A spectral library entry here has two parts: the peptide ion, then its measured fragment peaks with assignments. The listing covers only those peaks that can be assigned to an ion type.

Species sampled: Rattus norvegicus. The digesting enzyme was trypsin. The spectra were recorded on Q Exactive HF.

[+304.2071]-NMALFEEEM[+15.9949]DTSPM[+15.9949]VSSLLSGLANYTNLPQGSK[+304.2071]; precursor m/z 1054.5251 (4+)
120.081; 5% "imm(F)"
136.076; 2% "imm(Y)"
216.098; 2% "TN internal"
226.119; 3% "PQ internal"
245.096; 7% "PM[+15.9949] internal"
259.093; 2% "EE internal"
263.070; 2% "M[+15.9949]D internal"
305.215; 2% "whole tag"
316.169; 2% "MAL internal"
329.182; 1% "TNL internal"
344.164; 6% "PM[+15.9949]V internal"
353.215; 1% "y4-H2O²⁺"
361.152; 1% "NYT-H2O internal"
379.161; 1% "NYT internal"
392.112; 1% "EM[+15.9949]D internal"
406.160; 1% "FEE internal"
419.258; 3% "b1"
431.196; 4% "SPM[+15.9949]V internal"
451.320; 9% "y1"
492.245; 1% "YTNL internal"
518.227; 2% "PM[+15.9949]VSS internal"
538.352; 4% "y2"
550.299; 4% "b2"
595.374; 17% "y3"
621.336; 14% "b3"
631.311; 2% "PM[+15.9949]VSSL internal"
706.411; 2% "y4-NH3"
723.434; 4% "y4"
734.420; 29% "b4"
802.473; 3% "y5-H2O"
803.458; 2% "y5-NH3"
820.485; 100% "y5"
853.491; 1% "a5"
881.488; 22% "b5"
933.570; 8% "y6"
982.535; 1% "a6"
1010.531; 20% "b6"
1047.620; 3% "y7"
1139.574; 15% "b7"
1148.662; 7% "y8"
1240.624; 1% "a8"
1268.617; 15% "b8"
1311.715; 1% "y9"
1334.696; 1% "y23-NH3²⁺"
1415.647; 3% "b9"
1425.766; 3% "y10"
1466.683; 2% "b10-CH4SO"
1496.804; 2% "y11"
1530.678; 4% "b10"
1567.730; 3% "b11-CH4SO"
1613.716; 2% "b11-H2O"
1631.724; 6% "b11"
1654.757; 2% "b12-CH4SO"
1690.761; 1% "a12"
1700.747; 9% "b12-H2O"
1718.757; 9% "b12"
1753.941; 1% "y14"
1944.833; 2% "b14-H2O"
2497.332; 1% "y21"
Assignment confidence: 99%

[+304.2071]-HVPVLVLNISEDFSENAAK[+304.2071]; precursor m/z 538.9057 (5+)
110.071; 3% "imm(H)"
120.081; 50% "imm(F)"
169.134; 15% "VP-CO internal"
185.165; 4% "VL-CO internal"
189.087; 8% "SE-CO internal"
197.128; 12% "VP internal"
199.071; 8% "SE-H2O internal"
200.139; 3% "LN-CO internal"
213.160; 4% "VL internal"
217.082; 14% "SE internal"
217.096; 3% "FS-H2O internal"
221.640; 4% "b1²⁺"
227.066; 3% "ED-H2O internal"
228.134; 7% "LN internal"
235.108; 10% "FS internal"
245.077; 4% "ED internal"
305.215; 18% "whole tag"
310.213; 12% "PVL internal"
314.098; 3% "SED-H2O internal"
332.109; 10% "SED internal"
409.281; 5% "VPVL internal"
414.279; 7% "a1"
440.285; 7% "LVLN internal"
442.273; 39% "b1"
451.320; 84% "y1"
513.347; 9% "a2"
522.357; 40% "y2"
541.342; 92% "b2"
580.362; 7% "b8-NH3²⁺"
593.394; 9% "y3"
638.395; 29% "b3"
707.440; 5% "y4"
709.468; 23% "a4"
737.463; 100% "b4"
822.553; 15% "a5"
850.547; 100% "b5"
921.621; 8% "a6"
949.616; 50% "b6"
1062.699; 10% "b7"
1176.742; 13% "b8"
Assignment confidence: 99%

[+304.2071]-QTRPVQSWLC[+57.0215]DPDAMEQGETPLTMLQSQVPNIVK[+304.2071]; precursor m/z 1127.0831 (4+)
183.149; 2% "PL-CO internal"
211.144; 2% "PL internal"
212.103; 10% "PN internal"
216.098; 4% "QS internal"
233.096; 1% "TM internal"
242.150; 2% "LQ internal"
294.181; 6% "TPL-H2O internal"
305.215; 2% "whole tag"
311.172; 1% "VPN internal"
312.192; 5% "TPL internal"
325.188; 7% "PVQ internal"
326.146; 1% "QSQ-H2O internal"
344.157; 2% "QSQ internal"
424.255; 2% "VPNI internal"
433.273; 2% "b1"
443.232; 3% "PLTM internal"
451.320; 26% "y1"
550.389; 22% "y2"
556.316; 3% "PLTML internal"
663.473; 7% "y3"
672.266; 1% "PDAMEQ internal"
684.376; 4% "PLTMLQ internal"
690.424; 2% "b3"
777.516; 5% "y4"
857.544; 3% "y5-NH3"
874.568; 100% "y5"
886.543; 2% "b5"
973.637; 10% "y6"
1014.602; 3% "b6"
1188.728; 4% "y8"
1259.718; 1% "a8"
1287.715; 6% "b8"
1372.804; 1% "a9"
1400.799; 11% "b9"
1532.829; 2% "a10"
1560.827; 9% "b10"
1675.856; 58% "b11"
1887.936; 22% "b13"
1958.972; 22% "b14"
2062.017; 2% "a15"
2090.012; 19% "b15"
2191.054; 2% "a16"
2219.056; 25% "b16"
2319.122; 2% "a17"
2347.114; 18% "b17"
2404.135; 12% "b18"
2505.184; 4% "a19"
2515.158; 3% "b19-H2O"
2533.180; 30% "b19"
2606.230; 5% "a20"
2616.214; 17% "b20-H2O"
2634.227; 52% "b20"
2816.369; 2% "a22"
2844.363; 10% "b22"
2927.400; 10% "b23-H2O"
2945.409; 8% "b23"
3058.442; 5% "b24-H2O"
3076.453; 6% "b24"
3189.536; 6% "b25"
3317.604; 2% "b26"
3532.675; 1% "b28"
Assignment confidence: 99%

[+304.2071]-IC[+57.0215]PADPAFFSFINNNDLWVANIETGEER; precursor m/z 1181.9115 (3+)
120.081; 29% "imm(F)"
141.102; 3% "PA-CO internal"
159.091; 2% "imm(W)"
169.097; 6% "PA internal"
175.119; 8% "y1"
207.113; 1% "FS-CO internal"
228.134; 1% "IN internal"
229.093; 3% "NN internal"
235.107; 2% "FS internal"
284.124; 7% "PAD internal"
304.161; 8% "y2"
305.214; 2% "whole tag"
316.165; 5% "PAF internal"
343.161; 1% "NDL internal"
344.120; 2% "NND internal"
364.165; 7% "FFS-H2O internal"
382.176; 2% "FFS internal"
390.303; 3% "a1"
418.298; 16% "b1"
433.203; 1% "y3"
444.154; 2% "C[+57.0215]PAD internal"
452.212; 1% "PADPA internal"
458.163; 5% "NNND internal"
463.234; 1% "PAFF internal"
490.225; 7% "y4"
550.266; 2% "y10-H2O²⁺"
550.334; 2% "a2"
574.245; 1% "y5-NH3"
578.329; 23% "b2"
591.273; 15% "y5"
675.381; 1% "b3"
702.302; 3% "y6-H2O"
718.424; 2% "a4"
720.316; 22% "y6"
746.418; 16% "b4"
833.399; 10% "y7"
861.445; 100% "b5"
930.415; 3% "y8-NH3"
947.442; 20% "y8"
958.498; 21% "b6"
1000.467; 1% "y9-H2O"
1001.455; 3% "y9-NH3"
1001.541; 3% "a7"
1011.524; 2% "b7-H2O"
1018.479; 54% "y9"
1029.535; 48% "b7"
1100.524; 2% "y10-NH3"
1117.548; 38% "y10"
1148.609; 5% "a8"
1176.604; 31% "b8"
1286.605; 2% "y11-NH3"
1295.680; 2% "a9"
1303.627; 29% "y11"
1323.672; 15% "b9"
1392.693; 6% "b10-H2O"
1410.705; 8% "b10"
1416.711; 11% "y12"
1529.779; 2% "a11"
1531.739; 6% "y13"
1539.761; 6% "b11-H2O"
1557.772; 5% "b11"
1645.781; 5% "y14"
1670.858; 5% "b12"
1742.799; 1% "y15-NH3"
1759.823; 4% "y15"
1856.843; 4% "y16-NH3"
1873.866; 6% "y16"
1898.945; 2% "b14"
1986.951; 2% "y17"
2110.986; 2% "b16-NH3"
2427.174; 2% "b18"
Assignment confidence: 99%